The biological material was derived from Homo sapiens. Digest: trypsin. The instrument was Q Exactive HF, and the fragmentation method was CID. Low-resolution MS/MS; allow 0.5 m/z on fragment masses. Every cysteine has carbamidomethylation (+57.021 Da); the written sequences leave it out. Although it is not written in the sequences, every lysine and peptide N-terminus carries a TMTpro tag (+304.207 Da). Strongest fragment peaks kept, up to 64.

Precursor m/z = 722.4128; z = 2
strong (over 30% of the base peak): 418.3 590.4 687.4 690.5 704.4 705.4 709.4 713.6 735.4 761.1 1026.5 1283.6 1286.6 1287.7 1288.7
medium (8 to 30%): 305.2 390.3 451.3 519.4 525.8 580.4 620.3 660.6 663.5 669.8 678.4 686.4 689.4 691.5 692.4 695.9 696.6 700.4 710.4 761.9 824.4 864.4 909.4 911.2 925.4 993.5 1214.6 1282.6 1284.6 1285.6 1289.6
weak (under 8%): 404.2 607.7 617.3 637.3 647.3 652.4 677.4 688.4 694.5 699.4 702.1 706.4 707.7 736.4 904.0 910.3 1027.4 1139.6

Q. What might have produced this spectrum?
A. LTTDEEK
Confidence: 0.99

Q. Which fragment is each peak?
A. 451.3 y1, 580.4 y2, 709.4 y3, 824.4 y4, 925.4 y5, 1026.5 y6, 418.3 b1, 519.4 b2, 620.3 b3, 735.4 b4, 864.4 b5, 993.5 b6, 390.3 a1, 713.6 precursor-H2O 2+, 710.4 y3 isotope, 736.4 b4 isotope, 1027.4 y6 isotope

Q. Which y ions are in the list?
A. y1, y2, y3, y4, y5 and y6.

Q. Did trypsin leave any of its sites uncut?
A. No site was missed.

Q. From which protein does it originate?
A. Ribosomal oxygenase 2 (RIOX2, Q8IUF8), residues 443 to 449.

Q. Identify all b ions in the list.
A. b1, b2, b3, b4, b5 and b6.